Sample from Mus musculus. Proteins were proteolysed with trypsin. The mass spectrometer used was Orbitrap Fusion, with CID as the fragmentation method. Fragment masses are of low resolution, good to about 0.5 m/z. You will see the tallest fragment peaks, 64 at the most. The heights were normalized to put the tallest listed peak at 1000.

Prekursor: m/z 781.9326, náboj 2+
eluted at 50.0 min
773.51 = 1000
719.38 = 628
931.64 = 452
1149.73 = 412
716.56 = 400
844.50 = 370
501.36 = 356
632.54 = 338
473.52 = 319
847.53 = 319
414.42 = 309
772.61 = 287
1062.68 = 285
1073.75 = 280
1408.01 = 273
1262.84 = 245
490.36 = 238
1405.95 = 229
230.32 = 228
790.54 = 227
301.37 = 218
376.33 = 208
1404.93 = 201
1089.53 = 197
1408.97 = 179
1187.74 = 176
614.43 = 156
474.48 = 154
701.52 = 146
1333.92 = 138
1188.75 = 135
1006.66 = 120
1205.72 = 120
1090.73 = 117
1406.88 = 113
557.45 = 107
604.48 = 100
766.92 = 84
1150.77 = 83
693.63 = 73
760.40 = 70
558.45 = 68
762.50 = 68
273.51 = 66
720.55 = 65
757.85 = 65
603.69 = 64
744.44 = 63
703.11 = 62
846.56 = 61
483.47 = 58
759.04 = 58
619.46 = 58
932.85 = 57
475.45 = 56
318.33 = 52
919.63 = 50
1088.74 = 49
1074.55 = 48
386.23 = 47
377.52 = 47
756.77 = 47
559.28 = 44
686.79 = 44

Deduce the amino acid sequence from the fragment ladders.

Precursor m/z 781.9326, charge 2+, neutral mass 1561.851 Da.

For the y series, read from the C-terminus and start from water plus a proton (19.018):
y1 376.33: +357.31 = K(+229.16)
y2 490.36: +114.03 = N
y3 619.46: +129.10 = E
y4 716.56: +97.10 = P
y5 773.51: +56.95 = G
y6 844.50: +70.99 = A
y7 931.64: +87.14 = S
y8 1062.68: +131.04 = M
y9 1149.73: +87.05 = S
y10 1262.84: +113.11 = L/I
Final y -> MH+: 300.02 = A with the terminal +229.16

Start at 1.007 (a proton) and follow the b series from the N-terminus:
b1 301.37: +300.36 = A with the terminal +229.16
b2 414.42: +113.05 = L/I
b3 501.36: +86.94 = S
b4 632.54: +131.18 = M
b5 719.38: +86.84 = S
b6 790.54: +71.16 = A
b7 847.53: +56.99 = G
b9 1073.75: +226.22 = a mass that would fit E + P, or L/I + L/I
b10 1187.74: +113.99 = N
Subtracting water and the last b ion from MH+: 357.11 = K(+229.16)

Match: [+229.1629]-ALSMSAGPENK[+229.1629], calculated mass 1561.854 Da. These steps cannot tell L from I.

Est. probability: 99%
Matched peaks: 301.37: b1+ | 376.33: y1+ | 377.52: y1+ iso1 | 414.42: b2+ | 473.52: a3+ | 483.47: b3-H2O+ | 490.36: y2+ | 501.36: b3+ | 604.48: a4+ | 614.43: b4-H2O+ | 619.46: y3+ | 632.54: b4+ | 701.52: b5-H2O+ | 716.56: y4+ | 719.38: b5+ | 720.55: b5+ iso1 | 762.50: a6+ | 772.61: b6-H2O+ | 773.51: y5+ | 790.54: b6+ | 844.50: y6+ | 847.53: b7+ | 931.64: y7+ | 1062.68: y8+ | 1073.75: b9+ | 1149.73: y9+ | 1150.77: y9+ iso1 | 1187.74: b10+ | 1188.75: b10+ iso1 | 1262.84: y10+